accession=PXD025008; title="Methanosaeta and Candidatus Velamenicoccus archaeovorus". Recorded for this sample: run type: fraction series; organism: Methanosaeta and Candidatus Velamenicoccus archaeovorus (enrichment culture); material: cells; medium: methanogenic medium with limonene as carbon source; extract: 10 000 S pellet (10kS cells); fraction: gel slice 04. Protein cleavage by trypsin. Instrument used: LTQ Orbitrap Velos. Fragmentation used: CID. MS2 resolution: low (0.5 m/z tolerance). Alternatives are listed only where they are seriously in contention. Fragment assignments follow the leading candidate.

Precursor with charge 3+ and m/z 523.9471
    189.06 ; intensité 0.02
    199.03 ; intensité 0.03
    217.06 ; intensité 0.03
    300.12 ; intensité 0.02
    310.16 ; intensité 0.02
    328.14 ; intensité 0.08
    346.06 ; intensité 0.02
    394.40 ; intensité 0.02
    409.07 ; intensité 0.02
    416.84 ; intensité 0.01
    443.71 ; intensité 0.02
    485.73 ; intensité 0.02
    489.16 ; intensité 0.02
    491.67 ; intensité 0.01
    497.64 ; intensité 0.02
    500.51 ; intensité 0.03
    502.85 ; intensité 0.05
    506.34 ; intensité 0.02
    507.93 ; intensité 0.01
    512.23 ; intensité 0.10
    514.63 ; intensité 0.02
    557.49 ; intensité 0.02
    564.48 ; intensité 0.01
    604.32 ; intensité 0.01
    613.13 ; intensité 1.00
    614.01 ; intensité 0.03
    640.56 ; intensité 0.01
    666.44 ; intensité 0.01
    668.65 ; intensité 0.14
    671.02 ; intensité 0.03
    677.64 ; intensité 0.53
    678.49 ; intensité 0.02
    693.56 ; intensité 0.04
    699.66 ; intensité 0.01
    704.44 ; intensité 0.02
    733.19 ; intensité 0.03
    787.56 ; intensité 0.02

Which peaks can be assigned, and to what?
613.13,y10^2
677.64,y11^2
668.65,y11-H2O^2
328.14,b3-H2O
217.06,b2
199.03,b2-H2O
500.51,y8^2
787.56,y6
189.06,a2

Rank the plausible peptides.
DTEPQIVLNHLYK
How sure: confident, 99%

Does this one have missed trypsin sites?
No, none.

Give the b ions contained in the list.
b2.

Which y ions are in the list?
y6, y8, y10 and y11.